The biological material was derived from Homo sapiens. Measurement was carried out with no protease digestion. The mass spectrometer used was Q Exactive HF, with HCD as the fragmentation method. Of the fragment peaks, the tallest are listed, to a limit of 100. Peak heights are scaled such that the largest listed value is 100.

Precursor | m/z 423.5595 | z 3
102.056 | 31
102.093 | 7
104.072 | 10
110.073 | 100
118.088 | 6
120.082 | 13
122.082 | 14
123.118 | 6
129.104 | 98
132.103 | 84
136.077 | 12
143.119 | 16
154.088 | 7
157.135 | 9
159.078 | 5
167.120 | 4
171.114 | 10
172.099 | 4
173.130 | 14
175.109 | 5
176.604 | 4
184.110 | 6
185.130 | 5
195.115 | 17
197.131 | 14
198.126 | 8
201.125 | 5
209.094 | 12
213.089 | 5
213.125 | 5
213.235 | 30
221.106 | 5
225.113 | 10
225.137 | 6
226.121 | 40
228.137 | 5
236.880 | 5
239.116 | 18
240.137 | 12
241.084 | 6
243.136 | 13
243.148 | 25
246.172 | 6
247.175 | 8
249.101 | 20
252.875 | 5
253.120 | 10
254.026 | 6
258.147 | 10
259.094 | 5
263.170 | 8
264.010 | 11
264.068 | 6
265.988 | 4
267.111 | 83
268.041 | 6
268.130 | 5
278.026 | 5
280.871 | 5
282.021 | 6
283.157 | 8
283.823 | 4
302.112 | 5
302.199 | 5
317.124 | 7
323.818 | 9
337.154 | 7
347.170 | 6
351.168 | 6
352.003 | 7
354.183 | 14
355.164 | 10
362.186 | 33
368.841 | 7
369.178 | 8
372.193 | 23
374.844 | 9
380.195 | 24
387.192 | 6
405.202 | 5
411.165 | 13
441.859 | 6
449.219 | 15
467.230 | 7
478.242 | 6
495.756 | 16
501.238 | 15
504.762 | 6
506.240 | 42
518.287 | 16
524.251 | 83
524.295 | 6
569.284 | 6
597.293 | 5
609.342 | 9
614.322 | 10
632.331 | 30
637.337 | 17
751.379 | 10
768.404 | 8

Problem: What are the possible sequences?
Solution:
1. HELSGLNKEEL (99%)

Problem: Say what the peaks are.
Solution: 102.056 [imm(E)] | 110.073 [imm(H)] | 132.103 [y1] | 143.119 [int(GL-CO)] | 171.114 [int(GL)] | 173.130 [int(LS-CO)] | 201.125 [int(LS)] | 225.113 [b4-H2O++] | 228.137 [int(LN)] | 239.116 [a2] | 240.137 [int(KE-H2O)] | 241.084 [int(EE-H2O)] | 243.136 [y2-H2O] | 243.148 [int(NK)] | 249.101 [b2-H2O] | 258.147 [int(KE)] | 259.094 [int(EE)] | 267.111 [b2] | 354.183 [int(NKE-H2O)] | 362.186 [b3-H2O] | 369.178 [int(KEE-H2O)] | 372.193 [int(NKE)] | 380.195 [b3] | 387.192 [int(KEE)] | 449.219 [b4-H2O] | 467.230 [b4] | 495.756 [b9-H2O++] | 501.238 [int(NKEE)] | 504.762 [b9++] | 506.240 [b5-H2O] | 518.287 [y4] | 524.251 [b5] | 569.284 [b10++] | 609.342 [a6] | 614.322 [y5-H2O] | 632.331 [y5] | 637.337 [b6] | 751.379 [b7]

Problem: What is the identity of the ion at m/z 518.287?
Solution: m/z 518.287, ion y4, the last 4 residues (KEEL), charge 1+.